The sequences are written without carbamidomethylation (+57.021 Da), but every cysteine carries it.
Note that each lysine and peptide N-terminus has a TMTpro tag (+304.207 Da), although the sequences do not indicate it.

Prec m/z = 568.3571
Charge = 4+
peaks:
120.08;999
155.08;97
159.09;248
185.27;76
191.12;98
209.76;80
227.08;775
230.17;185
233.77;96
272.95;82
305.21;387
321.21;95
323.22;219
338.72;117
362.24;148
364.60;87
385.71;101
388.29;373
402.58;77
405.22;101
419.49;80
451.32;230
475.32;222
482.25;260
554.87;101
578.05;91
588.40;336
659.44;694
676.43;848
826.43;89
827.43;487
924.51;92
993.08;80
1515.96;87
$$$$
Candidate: GLIAFGDALKPGAK
How sure: confident
Formula: C87[13C]21H179N19[15N]6O26
Precursor mass error: +0.6 ppm
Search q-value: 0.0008
Neutral mass: 2269.399 Da
Order not fixed by the main ion series: F5-L9, P11-A13
Peaks accounted for: 451.32 -> y1+, 676.43 -> y4+, 338.72 -> y4++, 554.87 -> y5++, 362.24 -> b1+, 475.32 -> b2+, 588.40 -> b3+, 659.44 -> b4+, 155.08 -> int. PG, 120.08 -> F immonium, 305.21 -> tag ion

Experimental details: Digestion enzyme: trypsin. Instrument = Orbitrap Exploris 480. The peak lists were processed by MaxQuant, which moves fragments of known charge to their 1+ m/z.